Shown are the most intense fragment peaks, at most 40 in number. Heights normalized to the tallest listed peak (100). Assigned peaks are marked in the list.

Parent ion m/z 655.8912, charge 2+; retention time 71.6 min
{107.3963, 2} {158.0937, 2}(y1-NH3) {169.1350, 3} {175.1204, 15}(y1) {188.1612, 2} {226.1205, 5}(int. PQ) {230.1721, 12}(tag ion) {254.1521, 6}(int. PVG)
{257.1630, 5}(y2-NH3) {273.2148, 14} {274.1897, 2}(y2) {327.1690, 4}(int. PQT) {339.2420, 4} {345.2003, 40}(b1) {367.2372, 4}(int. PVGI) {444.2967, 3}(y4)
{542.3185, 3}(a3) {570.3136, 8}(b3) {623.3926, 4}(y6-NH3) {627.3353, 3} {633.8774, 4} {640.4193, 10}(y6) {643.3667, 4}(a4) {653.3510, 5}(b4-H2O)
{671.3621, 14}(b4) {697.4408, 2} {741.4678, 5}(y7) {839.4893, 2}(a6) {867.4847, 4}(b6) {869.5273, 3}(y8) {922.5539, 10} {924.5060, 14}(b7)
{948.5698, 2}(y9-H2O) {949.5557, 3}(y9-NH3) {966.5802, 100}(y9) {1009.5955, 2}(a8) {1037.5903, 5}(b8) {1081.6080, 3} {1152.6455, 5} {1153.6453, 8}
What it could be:
#1 [TMT6plex]-DPQTPVGIVR | very high, 99%
Monoisotopic mass: 1309.7557 Da; Intensity explained: 82%; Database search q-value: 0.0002; Source protein: Precorrin-3B C17-methyltransferase (Dhaf_1300, B8G238); Residues the ladder does not order: P5-V6

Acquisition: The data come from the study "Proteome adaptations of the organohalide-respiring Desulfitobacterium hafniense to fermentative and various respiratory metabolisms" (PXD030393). organism=Desulfitobacterium hafniense DCB-2. Sample details: strain: DCB-2; material: cells; extract: OFF-Gel peptide fraction; fraction: 02. For digestion, trypsin was used. The mass spectrometer used was Orbitrap Fusion Lumos, with HCD as the fragmentation method.